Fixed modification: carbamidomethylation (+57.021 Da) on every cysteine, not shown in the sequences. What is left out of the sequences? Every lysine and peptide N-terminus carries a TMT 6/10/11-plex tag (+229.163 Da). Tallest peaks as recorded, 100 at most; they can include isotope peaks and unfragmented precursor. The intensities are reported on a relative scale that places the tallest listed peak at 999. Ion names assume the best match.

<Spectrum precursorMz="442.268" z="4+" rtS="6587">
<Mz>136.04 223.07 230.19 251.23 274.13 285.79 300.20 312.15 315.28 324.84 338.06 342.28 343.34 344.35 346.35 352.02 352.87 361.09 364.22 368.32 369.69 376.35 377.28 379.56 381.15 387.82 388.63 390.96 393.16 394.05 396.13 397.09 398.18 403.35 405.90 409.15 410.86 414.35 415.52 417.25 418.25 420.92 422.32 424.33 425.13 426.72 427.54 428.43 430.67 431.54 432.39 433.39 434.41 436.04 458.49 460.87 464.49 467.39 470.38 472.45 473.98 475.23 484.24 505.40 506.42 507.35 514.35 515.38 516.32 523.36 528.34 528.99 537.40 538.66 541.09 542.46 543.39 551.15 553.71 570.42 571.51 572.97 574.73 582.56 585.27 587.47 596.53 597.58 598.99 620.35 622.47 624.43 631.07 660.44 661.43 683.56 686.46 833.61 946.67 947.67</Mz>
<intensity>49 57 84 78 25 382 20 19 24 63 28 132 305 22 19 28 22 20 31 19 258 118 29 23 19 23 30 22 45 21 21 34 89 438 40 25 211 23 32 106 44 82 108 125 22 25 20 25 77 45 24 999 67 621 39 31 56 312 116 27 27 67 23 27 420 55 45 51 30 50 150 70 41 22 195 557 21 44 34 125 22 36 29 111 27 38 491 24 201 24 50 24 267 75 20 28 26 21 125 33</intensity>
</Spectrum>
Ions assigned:
  376.35 y_1 +K
  433.39 y_2 +G
  570.42 y_3 +H
  285.79 y_3++
  683.56 y_4 +L
  342.28 y_4++
  410.86 y_5++ +H
  467.39 y_6++ +L
  541.09 y_7++ +F
  582.56 y_8++ +T(-h2o)
  631.07 y_9++ +P
  343.34 b_1 +I
  506.42 b_2 +Y
  686.46 b_4 +PT(-h2o)
  833.61 b_5 +F
  417.25 b_5++
  946.67 b_6 +L
  542.46 b_7++ +H
  598.99 b_8++ +L
  377.28 y_1 M+1
  434.41 y_2 M+1
  507.35 b_2 M+1
  571.51 y_3 M+1
  947.67 b_6 M+1
Sequence: IYPT(-h2o)FLHLHGK - 0.85
Formula: C81[13C]8H134N18[15N]2O17 | Calculated monoisotopic mass: 1765.0445 Da | Bond coverage: 10 of 10 | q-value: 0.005 | Organism: Homo sapiens | Residues whose order the peaks leave open: none

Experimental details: Organism of origin: Homo sapiens. Sample conditions: run type: fraction series; strain: Jurkat; material: cells; health: T-cell acute lymphoblastic leukemia cell line; time: 4 hours; tmt channels: vehicle (DMSO) x3, ALV1 1 µM, ALV2 1 µM; fraction: 18. Enzyme: trypsin. Acquired on Orbitrap Fusion Lumos with CID. Fragment m/z values are accurate only to about 0.5.